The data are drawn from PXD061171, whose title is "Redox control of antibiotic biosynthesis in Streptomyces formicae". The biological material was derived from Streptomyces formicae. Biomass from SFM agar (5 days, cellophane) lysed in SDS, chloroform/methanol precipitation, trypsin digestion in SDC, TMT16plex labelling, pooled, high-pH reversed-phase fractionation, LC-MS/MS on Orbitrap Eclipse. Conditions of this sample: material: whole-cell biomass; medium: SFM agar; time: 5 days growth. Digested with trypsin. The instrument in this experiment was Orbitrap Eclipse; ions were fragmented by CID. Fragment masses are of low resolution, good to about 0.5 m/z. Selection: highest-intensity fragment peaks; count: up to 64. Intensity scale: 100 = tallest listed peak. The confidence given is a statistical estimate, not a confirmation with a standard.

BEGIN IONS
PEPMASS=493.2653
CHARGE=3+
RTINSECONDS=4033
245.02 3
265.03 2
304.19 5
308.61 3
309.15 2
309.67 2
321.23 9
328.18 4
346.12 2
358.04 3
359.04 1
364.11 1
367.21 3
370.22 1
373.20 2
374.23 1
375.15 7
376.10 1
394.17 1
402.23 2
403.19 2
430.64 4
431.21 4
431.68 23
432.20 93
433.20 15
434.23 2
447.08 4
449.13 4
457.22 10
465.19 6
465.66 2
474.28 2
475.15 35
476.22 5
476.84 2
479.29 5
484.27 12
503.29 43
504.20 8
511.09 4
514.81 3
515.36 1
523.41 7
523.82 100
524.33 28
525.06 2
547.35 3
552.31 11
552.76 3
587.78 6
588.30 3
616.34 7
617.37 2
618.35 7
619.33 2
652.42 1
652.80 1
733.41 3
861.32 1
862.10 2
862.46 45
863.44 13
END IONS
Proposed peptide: [+304.2071]-ELADELAGAER - confident, 99%
Mods: a TMTpro tag on the N-terminus; Elemental formula: C56[13C]7H105N15[15N]2O23; Theoretical neutral mass: 1476.7745 Da; Matched intensity: 69%; Order not shown by the fragments: E1-L2, E10-R11
Peak annotations:
304.19,y(2)
308.61,y(6)²⁺
375.15,y(3)
376.10,y(3)+i
430.64,y(8)²⁺
431.68,b(5)²⁺
432.20,y(4)
433.20,y(4)+i
457.22,y(9)-H2O²⁺
503.29,y(5)
504.20,y(5)+i
523.82,b(7)²⁺
547.35,b(2)
552.31,b(8)²⁺
587.78,b(9)²⁺
616.34,y(6)
617.37,y(6)+i
618.35,b(3)
619.33,b(3)+i
733.41,b(4)
862.46,b(5)
863.44,b(5)+i